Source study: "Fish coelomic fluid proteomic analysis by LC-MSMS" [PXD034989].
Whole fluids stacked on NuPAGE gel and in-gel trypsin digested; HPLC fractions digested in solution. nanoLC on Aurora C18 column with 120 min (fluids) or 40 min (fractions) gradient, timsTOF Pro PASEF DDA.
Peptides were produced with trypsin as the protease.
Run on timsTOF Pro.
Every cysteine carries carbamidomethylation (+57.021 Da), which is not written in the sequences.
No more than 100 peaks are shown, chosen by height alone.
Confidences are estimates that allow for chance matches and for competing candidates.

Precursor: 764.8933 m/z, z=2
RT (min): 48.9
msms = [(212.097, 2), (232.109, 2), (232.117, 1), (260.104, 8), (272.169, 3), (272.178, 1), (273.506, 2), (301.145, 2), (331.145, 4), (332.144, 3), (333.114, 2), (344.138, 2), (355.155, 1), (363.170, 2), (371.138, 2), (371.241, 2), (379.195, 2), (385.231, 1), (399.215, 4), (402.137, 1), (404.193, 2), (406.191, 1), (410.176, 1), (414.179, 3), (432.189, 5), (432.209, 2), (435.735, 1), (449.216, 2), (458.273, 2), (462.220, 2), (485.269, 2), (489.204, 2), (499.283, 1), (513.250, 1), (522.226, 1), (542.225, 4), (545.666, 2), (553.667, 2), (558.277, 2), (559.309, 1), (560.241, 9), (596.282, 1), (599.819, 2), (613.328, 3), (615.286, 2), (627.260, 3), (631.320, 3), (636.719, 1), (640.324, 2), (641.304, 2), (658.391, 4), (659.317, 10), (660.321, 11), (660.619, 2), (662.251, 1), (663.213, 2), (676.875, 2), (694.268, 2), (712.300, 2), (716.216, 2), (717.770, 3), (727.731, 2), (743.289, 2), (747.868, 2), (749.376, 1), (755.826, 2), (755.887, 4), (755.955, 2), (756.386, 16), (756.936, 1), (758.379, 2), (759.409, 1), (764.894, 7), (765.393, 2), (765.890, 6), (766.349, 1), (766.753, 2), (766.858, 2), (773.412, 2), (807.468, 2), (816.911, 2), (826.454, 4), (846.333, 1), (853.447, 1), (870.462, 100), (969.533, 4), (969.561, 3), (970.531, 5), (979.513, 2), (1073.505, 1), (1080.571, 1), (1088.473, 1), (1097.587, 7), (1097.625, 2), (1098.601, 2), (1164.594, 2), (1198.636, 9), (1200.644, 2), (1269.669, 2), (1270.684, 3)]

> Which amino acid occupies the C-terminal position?
Arginine (R).

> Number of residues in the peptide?
Peptide length = 14 residues.

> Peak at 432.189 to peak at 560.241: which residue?
Peak-to-peak difference 128.052; matches glutamine (Q), residue mass 128.059.

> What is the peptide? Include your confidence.
1. CVATQVPDVTSVPR: firm

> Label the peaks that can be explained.
870.46 (y8), 756.39 (parent-NH3++), 659.32 (b6), 1198.64 (y11), 560.24 (b5), 260.10 (b2), 764.89 (parent++), 1097.59 (y10), 432.19 (b4), 331.15 (b3), 969.53 (y9), 658.39 (y6), 755.89 (parent-H2O++), 631.32 (a6), 272.17 (y2), 414.18 (b4-H2O), 458.27 (y4), 485.27 (y9++), 641.30 (b6-H2O), 765.39 (parent++ isotope), 599.82 (y11++), 232.11 (a2), 371.24 (y3), 773.41 (y7), 1269.67 (y12), 404.19 (a4), 1080.57 (y10-NH3), 559.31 (y5), 853.45 (y8-NH3), 435.74 (y8++)

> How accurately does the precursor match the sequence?
Theoretical m/z = 764.8930, thus error = +0.3 ppm.